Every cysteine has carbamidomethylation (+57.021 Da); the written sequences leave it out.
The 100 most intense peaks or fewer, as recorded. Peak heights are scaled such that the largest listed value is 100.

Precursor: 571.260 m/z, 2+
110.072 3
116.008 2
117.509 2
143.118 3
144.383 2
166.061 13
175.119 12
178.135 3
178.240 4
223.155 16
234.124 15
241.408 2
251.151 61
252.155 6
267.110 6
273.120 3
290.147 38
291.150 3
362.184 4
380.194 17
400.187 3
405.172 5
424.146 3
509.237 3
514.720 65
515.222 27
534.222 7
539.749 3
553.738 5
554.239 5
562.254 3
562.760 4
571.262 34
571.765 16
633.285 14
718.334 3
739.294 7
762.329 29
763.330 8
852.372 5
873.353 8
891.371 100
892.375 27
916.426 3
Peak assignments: 110.072 is imm(H) | 175.119 is y1 | 223.155 is a2 | 251.151 is b2 | 252.155 is b2 M+1 | 267.110 is int. HE | 273.120 is y2-NH3 | 290.147 is y2 | 291.150 is y2 M+1 | 362.184 is b3-H2O | 380.194 is b3 | 405.172 is y3 | 509.237 is b4 | 514.720 is y8^2 | 515.222 is y8^2 M+1 | 534.222 is y4 | 562.254 is precursor-H2O^2 | 571.262 is precursor^2 | 571.765 is precursor^2 M+1 | 633.285 is y5 | 762.329 is y6 | 763.330 is y6 M+1 | 852.372 is b7 | 873.353 is y7-H2O | 891.371 is y7 | 892.375 is y7 M+1
Putative peptide: LHEEVEDDR
Reliability: 99%
Formula: C46H72N14O20
Monoisotopic mass: 1140.5047 Da
Cleavages seen: 8 of 8
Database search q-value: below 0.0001
Protein match: Putative H/ACA ribonucleoprotein complex subunit 4 (dkc-1, O17919)
Protein positions: 147-155
Species: Caenorhabditis elegans
Observed mass: 1140.505 Da
Residues whose order the peaks leave open: none

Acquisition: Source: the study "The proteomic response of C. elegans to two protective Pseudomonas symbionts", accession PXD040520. Sampled organism(s): Caenorhabditis elegans. Conditions of this sample: material: whole body; genotype: wild type; treatment: Escherichia coli OP50 (control); time: 12 h post L4 (young adult); medium: peptone-free medium plates. Proteins were digested with trypsin. The peptide ions were fragmented by HCD; the mass spectrometer was Orbitrap Fusion Lumos.